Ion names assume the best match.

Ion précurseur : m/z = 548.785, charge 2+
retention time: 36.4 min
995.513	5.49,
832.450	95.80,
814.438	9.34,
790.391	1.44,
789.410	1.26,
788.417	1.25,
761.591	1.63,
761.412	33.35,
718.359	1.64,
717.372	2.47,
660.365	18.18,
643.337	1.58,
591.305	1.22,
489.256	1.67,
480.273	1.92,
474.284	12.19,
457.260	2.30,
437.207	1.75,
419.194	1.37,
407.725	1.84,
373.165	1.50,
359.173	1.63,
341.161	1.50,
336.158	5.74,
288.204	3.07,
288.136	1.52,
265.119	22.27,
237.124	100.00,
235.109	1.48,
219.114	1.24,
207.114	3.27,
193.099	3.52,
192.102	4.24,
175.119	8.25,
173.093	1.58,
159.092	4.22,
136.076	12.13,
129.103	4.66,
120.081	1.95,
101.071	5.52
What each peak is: 175.12: y_1 +R | 288.20: y_2 +I | 474.28: y_3 +W | 660.37: y_4 +W | 761.41: y_5 +T | 832.45: y_6 +A | 995.51: y_7 +Y | 265.12: b_2 +TY | 336.16: b_3 +A | 437.21: b_4 +T | 457.26: y_3-NH3 | 643.34: y_4-NH3 | 814.44: y_6-H2O | 407.73: y_6-H2O^2 | 489.26: y_7-H2O^2 | 419.19: b_4-H2O | 237.12: a_2 | 173.09: int(AT) | 207.11: int(YA-CO) | 235.11: int(YA) | 288.14: int(TW) | 341.16: int(ATW-H2O) | 359.17: int(ATW) | 373.17: int(WW) | 136.08: immonium Y | 159.09: immonium W
Leading candidate: TYATWWIR - 0.99
Chemical formula: C54H73N13O12
Monoisotopic mass: 1095.5502 Da
Matched intensity: 91%
Precursor neutral mass: 1095.555 Da
Specificity: one end was not made by the enzyme
Order taken from the database: none

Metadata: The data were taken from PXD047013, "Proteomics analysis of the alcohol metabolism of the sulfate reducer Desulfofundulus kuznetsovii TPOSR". The sample derives from Desulfofundulus sp. TPOSR. The proteins underwent trypsin digestion. Which instrument and fragmentation? Orbitrap Exploris 480 and HCD.